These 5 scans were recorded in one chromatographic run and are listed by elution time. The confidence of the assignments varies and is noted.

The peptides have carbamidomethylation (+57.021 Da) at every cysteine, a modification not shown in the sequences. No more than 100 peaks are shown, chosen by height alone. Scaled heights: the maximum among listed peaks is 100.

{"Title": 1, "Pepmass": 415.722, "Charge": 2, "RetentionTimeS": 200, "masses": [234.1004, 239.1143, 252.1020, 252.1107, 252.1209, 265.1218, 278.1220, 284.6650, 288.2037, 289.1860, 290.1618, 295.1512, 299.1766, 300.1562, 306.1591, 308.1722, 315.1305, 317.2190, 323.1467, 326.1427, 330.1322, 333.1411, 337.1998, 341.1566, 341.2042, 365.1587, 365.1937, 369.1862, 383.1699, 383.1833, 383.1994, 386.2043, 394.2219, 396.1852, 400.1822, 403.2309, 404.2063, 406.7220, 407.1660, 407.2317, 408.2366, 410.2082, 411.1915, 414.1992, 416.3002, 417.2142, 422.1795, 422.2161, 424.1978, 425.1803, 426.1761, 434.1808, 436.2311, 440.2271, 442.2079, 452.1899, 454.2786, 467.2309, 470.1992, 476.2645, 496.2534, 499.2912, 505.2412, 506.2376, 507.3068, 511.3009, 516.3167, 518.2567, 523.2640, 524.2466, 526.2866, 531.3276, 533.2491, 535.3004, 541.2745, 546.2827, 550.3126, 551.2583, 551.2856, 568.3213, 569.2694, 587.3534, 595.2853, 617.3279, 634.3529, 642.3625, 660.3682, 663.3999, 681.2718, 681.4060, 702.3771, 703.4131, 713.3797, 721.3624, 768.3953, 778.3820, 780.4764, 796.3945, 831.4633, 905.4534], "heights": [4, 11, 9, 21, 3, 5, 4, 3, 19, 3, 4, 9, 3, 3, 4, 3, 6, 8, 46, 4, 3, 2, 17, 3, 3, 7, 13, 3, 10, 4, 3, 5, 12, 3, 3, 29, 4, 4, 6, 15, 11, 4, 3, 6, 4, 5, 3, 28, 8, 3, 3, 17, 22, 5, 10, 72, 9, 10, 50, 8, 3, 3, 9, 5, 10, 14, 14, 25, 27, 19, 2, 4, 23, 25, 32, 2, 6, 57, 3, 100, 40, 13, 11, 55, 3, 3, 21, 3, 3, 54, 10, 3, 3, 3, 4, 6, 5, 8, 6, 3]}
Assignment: QDAINAAK (prob. 85%); or none of these (prob. 15%)
Modified residues: none
Peak identities:
- 289.1860: y3
- 315.1305: b3
- 386.2043: y4-NH3
- 403.2309: y4
- 406.7220: prec-H2O++
- 410.2082: b4-H2O
- 411.1915: b4-NH3
- 499.2912: y5-NH3
- 516.3167: y5
- 524.2466: b5-H2O
- 587.3534: y6
- 595.2853: b6-H2O
- 702.3771: y7

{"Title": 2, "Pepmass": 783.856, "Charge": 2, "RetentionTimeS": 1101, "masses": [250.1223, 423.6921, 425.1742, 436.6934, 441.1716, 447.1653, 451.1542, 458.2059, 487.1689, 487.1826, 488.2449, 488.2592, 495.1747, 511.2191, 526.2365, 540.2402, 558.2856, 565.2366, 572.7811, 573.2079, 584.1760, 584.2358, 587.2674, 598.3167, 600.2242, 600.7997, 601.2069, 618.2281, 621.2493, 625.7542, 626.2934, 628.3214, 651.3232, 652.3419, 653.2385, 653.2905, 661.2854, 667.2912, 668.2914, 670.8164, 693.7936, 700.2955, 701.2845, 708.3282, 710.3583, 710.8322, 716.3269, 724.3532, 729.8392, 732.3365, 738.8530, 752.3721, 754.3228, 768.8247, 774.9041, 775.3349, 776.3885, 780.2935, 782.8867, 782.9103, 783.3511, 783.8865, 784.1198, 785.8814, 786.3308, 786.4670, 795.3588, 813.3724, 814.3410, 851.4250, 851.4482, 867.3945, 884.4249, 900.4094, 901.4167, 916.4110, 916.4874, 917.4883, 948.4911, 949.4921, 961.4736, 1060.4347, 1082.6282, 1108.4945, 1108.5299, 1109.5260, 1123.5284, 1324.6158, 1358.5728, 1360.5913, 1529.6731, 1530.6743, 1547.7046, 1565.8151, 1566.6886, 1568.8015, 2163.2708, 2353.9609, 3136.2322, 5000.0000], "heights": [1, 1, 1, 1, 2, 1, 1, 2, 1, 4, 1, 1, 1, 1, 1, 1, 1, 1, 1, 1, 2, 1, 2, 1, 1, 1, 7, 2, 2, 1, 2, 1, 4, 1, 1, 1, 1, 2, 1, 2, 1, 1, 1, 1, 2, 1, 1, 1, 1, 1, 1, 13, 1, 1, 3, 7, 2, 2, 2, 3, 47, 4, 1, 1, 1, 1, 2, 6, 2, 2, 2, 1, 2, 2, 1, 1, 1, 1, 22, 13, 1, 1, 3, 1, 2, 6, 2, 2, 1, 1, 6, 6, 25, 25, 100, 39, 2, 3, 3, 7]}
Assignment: HATDTSSLSCCSIK (prob. 85%); or none of these (prob. 15%)
Modified residues: only the fixed ones
Peak identities:
- 425.1742: b4
- 667.2912: y5
- 668.2914: y5 13C
- 700.2955: b7
- 754.3228: y6
- 775.3349: prec-NH3++
- 795.3588: b8-H2O
- 813.3724: b8
- 867.3945: y7
- 900.4094: b9
- 901.4167: b9 13C
- 1060.4347: b10
- 1358.5728: y12
- 1566.6886: prec

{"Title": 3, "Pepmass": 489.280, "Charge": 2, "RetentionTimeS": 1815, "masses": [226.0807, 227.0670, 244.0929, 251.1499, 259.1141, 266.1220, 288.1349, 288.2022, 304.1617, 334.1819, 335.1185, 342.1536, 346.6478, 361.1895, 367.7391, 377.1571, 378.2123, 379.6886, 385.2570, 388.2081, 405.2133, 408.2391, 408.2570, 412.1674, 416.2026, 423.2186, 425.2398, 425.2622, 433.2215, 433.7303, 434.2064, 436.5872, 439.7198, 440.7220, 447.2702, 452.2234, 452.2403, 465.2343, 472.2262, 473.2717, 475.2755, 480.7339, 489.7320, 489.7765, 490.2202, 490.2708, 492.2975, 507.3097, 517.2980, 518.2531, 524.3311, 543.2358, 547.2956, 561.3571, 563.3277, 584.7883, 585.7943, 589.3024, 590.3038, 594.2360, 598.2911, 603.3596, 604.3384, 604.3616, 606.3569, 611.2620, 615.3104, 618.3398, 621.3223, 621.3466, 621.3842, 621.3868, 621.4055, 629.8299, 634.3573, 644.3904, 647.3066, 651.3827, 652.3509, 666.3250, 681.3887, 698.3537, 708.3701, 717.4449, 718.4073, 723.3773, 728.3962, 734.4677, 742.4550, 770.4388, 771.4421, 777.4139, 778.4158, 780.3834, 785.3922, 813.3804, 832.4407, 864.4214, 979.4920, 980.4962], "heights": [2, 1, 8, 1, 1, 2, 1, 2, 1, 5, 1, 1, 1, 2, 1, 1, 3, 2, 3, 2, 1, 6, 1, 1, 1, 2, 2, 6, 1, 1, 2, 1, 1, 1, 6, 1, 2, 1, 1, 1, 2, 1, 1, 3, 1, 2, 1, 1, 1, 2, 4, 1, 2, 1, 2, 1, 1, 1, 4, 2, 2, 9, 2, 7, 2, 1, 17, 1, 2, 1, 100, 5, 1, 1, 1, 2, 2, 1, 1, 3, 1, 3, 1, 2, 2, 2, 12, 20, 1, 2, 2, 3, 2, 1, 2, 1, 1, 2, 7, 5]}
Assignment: DQIPVHLR (prob. 85%); or none of these (prob. 15%)
Modified residues: none
Peak identities:
- 226.0807: b2-H2O
- 227.0670: b2-NH3
- 244.0929: b2
- 251.1499: int. HL
- 288.2022: y2
- 367.7391: y6++
- 408.2391: y3-NH3
- 425.2622: y3
- 447.2702: int. IPVH
- 507.3097: y4-NH3
- 524.3311: y4
- 621.3842: y5
- 717.4449: y6-NH3
- 734.4677: y6

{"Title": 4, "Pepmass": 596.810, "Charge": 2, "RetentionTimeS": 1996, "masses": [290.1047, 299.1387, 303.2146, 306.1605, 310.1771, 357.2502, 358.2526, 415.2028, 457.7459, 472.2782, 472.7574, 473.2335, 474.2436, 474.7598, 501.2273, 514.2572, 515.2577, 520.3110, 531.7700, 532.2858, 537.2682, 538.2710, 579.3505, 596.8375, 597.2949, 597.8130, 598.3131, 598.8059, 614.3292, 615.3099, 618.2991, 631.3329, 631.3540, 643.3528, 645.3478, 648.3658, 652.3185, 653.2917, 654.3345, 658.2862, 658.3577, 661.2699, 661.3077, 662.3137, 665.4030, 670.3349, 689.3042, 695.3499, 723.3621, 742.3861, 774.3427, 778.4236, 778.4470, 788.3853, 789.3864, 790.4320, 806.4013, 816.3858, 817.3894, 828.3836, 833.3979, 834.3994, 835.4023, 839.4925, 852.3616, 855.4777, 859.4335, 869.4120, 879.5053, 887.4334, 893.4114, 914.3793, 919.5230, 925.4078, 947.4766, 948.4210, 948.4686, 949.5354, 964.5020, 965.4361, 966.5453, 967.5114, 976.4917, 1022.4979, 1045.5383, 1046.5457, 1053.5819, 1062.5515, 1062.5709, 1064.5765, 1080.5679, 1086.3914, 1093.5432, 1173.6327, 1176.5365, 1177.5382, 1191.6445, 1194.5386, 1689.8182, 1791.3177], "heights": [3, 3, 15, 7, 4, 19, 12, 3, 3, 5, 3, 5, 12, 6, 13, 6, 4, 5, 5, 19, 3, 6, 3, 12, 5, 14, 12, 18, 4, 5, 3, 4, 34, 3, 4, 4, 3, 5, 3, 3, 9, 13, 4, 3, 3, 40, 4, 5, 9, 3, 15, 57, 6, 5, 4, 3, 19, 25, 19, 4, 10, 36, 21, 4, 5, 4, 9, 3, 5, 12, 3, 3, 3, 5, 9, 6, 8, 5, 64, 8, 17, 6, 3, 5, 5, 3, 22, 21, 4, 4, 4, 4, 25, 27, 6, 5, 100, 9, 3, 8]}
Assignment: VEWFVNDKR (prob. 95%)
Modified residues: none
Peak identities:
- 303.2146: y2
- 415.2028: b3
- 474.2436: y7-NH3++
- 532.2858: y4
- 538.2710: y8-H2O++
- 614.3292: y5-NH3
- 631.3540: y5
- 778.4236: y6
- 947.4766: y7-NH3
- 964.5020: y7
- 1093.5432: y8
Probable second peptide in the scan: HSQFIGYPIK, charge 2, m/z 595.32; its peaks: y3 357.2502, y4 520.3110, b6 670.3349, b7 833.3979

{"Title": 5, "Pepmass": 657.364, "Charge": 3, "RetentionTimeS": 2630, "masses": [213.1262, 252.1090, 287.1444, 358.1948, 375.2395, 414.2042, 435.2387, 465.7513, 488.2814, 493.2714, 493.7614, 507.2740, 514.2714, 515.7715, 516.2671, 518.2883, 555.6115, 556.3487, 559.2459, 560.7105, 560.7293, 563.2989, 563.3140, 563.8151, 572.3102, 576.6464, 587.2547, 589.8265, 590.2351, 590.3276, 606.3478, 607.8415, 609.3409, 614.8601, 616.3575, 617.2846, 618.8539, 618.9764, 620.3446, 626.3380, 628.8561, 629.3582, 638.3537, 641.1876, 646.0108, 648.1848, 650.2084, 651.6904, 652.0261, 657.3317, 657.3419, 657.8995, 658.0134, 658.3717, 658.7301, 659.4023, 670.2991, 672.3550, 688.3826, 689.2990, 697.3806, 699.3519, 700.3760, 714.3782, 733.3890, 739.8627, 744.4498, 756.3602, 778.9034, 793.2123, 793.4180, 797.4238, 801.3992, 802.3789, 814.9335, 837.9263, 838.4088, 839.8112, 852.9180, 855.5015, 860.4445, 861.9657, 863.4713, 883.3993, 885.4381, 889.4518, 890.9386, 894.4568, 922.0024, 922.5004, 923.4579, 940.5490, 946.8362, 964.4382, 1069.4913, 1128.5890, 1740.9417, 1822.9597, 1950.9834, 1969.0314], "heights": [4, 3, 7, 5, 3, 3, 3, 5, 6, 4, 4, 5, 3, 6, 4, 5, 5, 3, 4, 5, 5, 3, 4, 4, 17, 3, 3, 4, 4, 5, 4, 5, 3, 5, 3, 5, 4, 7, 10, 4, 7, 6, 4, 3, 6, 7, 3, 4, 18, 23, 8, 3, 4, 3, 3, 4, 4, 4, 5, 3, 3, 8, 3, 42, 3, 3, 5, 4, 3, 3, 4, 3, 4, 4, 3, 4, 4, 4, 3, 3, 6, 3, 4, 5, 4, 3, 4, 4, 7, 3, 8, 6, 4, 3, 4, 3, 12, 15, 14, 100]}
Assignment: KTIAYTNHTLLPEALER (prob. 80%); or none of these (prob. 20%)
Peak identities:
- 213.1262: b2-NH3
- 488.2814: y4
- 515.7715: b9++
- 563.2989: b10-H2O++
- 572.3102: b10++
- 589.8265: y10++
- 590.3276: y10++ 13C
- 620.3446: b11-NH3++
- 628.8561: b11++
- 629.3582: b11++ 13C
- 651.6904: prec-NH3+++
- 688.3826: y12-H2O++
- 697.3806: y12++
- 714.3782: y6
- 733.3890: b13-NH3++
- 778.9034: y13++
- 861.9657: y15-H2O++
- 940.5490: y8
- 1740.9417: y15

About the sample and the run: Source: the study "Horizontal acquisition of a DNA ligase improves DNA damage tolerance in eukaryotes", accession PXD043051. The sample under study is from Adineta vaga. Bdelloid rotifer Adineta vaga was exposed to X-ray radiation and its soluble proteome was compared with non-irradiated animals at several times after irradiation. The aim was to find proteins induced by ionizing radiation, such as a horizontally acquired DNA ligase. Sample details: material: whole animal soluble protein extract. Proteolytic enzyme: trypsin. Acquisition instrument: timsTOF Pro.